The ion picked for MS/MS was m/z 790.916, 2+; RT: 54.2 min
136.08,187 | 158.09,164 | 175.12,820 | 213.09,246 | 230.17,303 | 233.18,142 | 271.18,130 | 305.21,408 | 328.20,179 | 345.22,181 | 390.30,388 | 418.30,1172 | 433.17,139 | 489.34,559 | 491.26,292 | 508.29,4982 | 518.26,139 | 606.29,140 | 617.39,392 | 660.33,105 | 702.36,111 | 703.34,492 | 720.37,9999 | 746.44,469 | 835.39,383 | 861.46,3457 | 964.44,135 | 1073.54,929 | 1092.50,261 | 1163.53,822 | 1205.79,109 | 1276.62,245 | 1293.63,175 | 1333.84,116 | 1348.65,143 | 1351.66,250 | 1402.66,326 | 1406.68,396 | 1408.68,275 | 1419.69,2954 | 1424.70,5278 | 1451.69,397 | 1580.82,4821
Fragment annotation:
720.37	y6
508.29	y4
1580.82	parent
861.46	b5
418.30	b1
1073.54	b7
1163.53	y10
175.12	y1
489.34	b2
703.34	y6-NH3
746.44	b4
305.21	intact tag
617.39	b3
390.30	a1
835.39	y7
491.26	y4-NH3
1092.50	y9
213.09	int DP
136.08	imm(Y)
345.22	y3
328.20	y3-NH3
1293.63	b9
158.09	y1-NH3
606.29	y5-NH3
433.17	int PDYG
964.44	y8
271.18	y2-NH3
702.36	y6-H2O
Best match: (+304.21)-LAQEDPDYGLR
Posterior probability: 99%
Matched intensity: 74%; Backbone bonds with an ion: 9 of 10; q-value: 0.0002; Protein: Catalase (Cat, P04762); Protein positions: 253-263; Stretches of unproven order: P6-D7

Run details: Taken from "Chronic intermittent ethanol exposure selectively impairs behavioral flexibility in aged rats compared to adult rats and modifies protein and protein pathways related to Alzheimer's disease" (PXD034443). The sample is from Rattus norvegicus. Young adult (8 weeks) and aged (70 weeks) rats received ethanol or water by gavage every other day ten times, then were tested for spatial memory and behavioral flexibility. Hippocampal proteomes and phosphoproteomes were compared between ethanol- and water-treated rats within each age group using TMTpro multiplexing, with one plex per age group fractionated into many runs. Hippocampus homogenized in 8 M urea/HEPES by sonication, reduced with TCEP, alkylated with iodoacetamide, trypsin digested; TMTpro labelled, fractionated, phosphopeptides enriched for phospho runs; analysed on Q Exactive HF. Conditions of this sample: material: hippocampus; time: young adult (8 weeks old at start); tmt mix: ethanol gavage and water gavage rats; fraction: 14. The proteins underwent trypsin digestion. Data acquired on Q Exactive HF.